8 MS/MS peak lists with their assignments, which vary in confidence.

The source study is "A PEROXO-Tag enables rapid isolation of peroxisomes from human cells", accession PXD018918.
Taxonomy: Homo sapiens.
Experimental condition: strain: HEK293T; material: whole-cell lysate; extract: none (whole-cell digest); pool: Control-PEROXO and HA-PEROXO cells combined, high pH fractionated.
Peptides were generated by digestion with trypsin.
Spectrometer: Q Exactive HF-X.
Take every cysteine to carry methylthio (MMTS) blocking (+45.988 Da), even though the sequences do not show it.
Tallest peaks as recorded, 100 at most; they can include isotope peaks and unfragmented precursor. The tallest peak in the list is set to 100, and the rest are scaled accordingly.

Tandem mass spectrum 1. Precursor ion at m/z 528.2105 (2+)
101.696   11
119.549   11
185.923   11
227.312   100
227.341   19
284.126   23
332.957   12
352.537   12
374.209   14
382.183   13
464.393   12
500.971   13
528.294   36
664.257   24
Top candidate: M[Oxidation]MIPDCQR (about even) / MM[Oxidation]IPDCQR (less likely)
Fragment annotation under the best match: 664.257 [y5]

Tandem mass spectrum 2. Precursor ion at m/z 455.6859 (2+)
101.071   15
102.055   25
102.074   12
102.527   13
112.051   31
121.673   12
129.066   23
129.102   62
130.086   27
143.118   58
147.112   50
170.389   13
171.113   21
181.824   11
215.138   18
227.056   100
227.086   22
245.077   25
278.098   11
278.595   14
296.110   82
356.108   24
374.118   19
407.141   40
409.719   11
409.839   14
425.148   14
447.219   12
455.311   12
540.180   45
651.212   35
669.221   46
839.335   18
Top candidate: AGLEDECK (almost certain)
Cleavages seen: 7 of 7
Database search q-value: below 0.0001
From protein: Transport and Golgi organization protein 1 homolog (MIA3, Q5JRA6)
Fragment annotation: 101.071 [a2]; 102.055 [E immonium]; 129.066 [b2]; 129.102 [y1-H2O]; 130.086 [y1-NH3]; 143.118 [int. GL-CO]; 147.112 [y1]; 171.113 [int. GL]; 245.077 [int. ED]; 278.098 [y2-H2O]; 296.110 [y2]; 356.108 [int. EDE-H2O]; 374.118 [int. EDE]; 407.141 [y3-H2O]; 425.148 [y3]; 540.180 [y4]; 651.212 [y5-H2O]; 669.221 [y5]; 839.335 [y7]

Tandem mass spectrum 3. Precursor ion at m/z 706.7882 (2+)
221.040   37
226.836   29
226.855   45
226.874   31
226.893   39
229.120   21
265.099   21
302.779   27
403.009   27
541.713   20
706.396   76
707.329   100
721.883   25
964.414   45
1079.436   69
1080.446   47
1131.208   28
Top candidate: ACIDSNEDGDLSK (highly likely)
Cleavages seen: 3 of 12
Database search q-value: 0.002
From protein: Tripeptidyl-peptidase 2 (TPP2, P29144)
Fragment annotation: 221.040 [b2]; 964.414 [y9]; 1079.436 [y10]; 1080.446 [y10 M+1]

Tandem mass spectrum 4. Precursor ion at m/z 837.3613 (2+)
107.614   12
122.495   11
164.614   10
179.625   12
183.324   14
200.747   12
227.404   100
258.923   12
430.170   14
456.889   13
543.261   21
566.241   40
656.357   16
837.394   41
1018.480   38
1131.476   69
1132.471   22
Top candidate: EWNLPPNAPACMER (about even)
Fragment annotation: 430.170 [b3]; 543.261 [b4]; 566.241 [y10(2+)]; 1131.476 [y10]; 1132.471 [y10 M+1]

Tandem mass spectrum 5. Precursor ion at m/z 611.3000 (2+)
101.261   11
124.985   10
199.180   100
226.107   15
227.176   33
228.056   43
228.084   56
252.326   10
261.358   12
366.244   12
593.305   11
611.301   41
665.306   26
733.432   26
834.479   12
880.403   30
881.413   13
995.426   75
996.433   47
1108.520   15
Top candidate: LLDSQSDQTSK (highly likely)
Cleavages seen: 4 of 10
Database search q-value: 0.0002
From protein: Exonuclease 1 (EXO1, Q9UQ84)
Fragment annotation: 199.180 [a2]; 227.176 [b2]; 611.301 [p(2+)]; 665.306 [y6]; 880.403 [y8]; 881.413 [y8 M+1]; 995.426 [y9]; 996.433 [y9 M+1]; 1108.520 [y10]

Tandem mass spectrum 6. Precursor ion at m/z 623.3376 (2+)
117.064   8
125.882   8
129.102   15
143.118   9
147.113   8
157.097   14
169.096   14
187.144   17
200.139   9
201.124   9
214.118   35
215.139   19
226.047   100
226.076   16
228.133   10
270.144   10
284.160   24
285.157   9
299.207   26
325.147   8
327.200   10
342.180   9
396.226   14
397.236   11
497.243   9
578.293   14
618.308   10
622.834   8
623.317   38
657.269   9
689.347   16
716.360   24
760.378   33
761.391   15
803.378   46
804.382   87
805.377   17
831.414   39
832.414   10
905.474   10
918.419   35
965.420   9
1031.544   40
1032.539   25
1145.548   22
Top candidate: LTSLAAALDENK (almost certain)
Cleavages seen: 6 of 11
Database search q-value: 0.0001
From protein: Mitochondrial proton/calcium exchanger protein (LETM1, O95202)
Fragment annotation: 129.102 [y1-H2O]; 147.113 [y1]; 187.144 [a2]; 214.118 [int. AAA]; 215.139 [b2]; 284.160 [b3-H2O]; 327.200 [int. LAAA]; 618.308 [y5]; 689.347 [y6]; 760.378 [y7]; 831.414 [y8]; 832.414 [y8 M+1]; 1031.544 [y10]; 1032.539 [y10 M+1]

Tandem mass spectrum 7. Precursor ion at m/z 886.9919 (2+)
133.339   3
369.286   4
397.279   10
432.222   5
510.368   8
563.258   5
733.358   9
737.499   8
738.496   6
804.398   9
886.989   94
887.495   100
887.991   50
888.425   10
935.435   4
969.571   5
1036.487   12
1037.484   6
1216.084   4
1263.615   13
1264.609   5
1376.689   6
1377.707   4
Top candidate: LIGIIGAVTMAGIMAADR (highly likely)
Cleavages seen: 8 of 17
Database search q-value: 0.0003
From protein: Fanconi anemia group D2 protein (FANCD2, Q9BXW9)
Fragment annotation: 369.286 [a4]; 397.279 [b4]; 432.222 [y4]; 510.368 [b5]; 563.258 [y5]; 733.358 [y7]; 737.499 [b8]; 738.496 [b8 M+1]; 804.398 [y8]; 886.989 [p(2+)]; 887.495 [p(2+) M+1]; 887.991 [p(2+) M+2]; 935.435 [y9]; 969.571 [b10]; 1036.487 [y10]; 1037.484 [y10 M+1]; 1263.615 [y13]; 1264.609 [y13 M+1]; 1376.689 [y14]

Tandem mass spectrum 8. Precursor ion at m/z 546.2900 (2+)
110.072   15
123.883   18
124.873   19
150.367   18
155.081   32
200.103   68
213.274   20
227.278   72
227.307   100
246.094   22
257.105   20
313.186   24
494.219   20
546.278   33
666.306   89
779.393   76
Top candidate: GAALITAVACR (highly likely)
Cleavages seen: 4 of 10
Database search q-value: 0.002
From protein: Hexokinase-2 (HK2, P52789)
Fragment annotation: 200.103 [b3]; 313.186 [b4]; 494.219 [y4]; 666.306 [y6]; 779.393 [y7]